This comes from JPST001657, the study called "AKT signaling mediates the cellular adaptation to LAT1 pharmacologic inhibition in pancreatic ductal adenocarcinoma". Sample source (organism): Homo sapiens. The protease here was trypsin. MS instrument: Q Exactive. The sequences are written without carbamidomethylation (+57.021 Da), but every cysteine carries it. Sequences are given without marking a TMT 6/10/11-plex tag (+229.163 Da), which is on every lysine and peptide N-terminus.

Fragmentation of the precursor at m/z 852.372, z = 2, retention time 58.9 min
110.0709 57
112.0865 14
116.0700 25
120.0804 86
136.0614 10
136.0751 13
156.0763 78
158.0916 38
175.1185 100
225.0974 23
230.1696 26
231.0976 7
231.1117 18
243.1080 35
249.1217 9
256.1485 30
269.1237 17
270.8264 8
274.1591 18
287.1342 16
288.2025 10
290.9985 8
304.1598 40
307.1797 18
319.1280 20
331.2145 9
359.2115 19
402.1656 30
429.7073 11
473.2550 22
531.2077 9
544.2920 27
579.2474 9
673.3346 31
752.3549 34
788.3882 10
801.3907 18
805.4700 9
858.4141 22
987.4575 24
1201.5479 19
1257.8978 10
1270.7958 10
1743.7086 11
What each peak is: 156.0763 (y1+), 243.1080 (y2+), 359.2115 (b1+), 473.2550 (b2+), 544.2920 (b3+), 673.3346 (b4+), 801.3907 (b5+), 858.4141 (b6+), 987.4575 (b7+), 1201.5479 (b9+), 225.0974 (y2-H2O+), 331.2145 (a1+), 110.0709 (immonium H), 230.1696 (intact tag)
Peptide: ENAEQGEVDMESH
ID confidence: 0.99
Mods: only the fixed ones
Chemical formula: C65[13C]4H107N18[15N]O29S
Calculated mass: 1702.7307 Da
Organism: Homo sapiens
Cleavage: one end was not made by the enzyme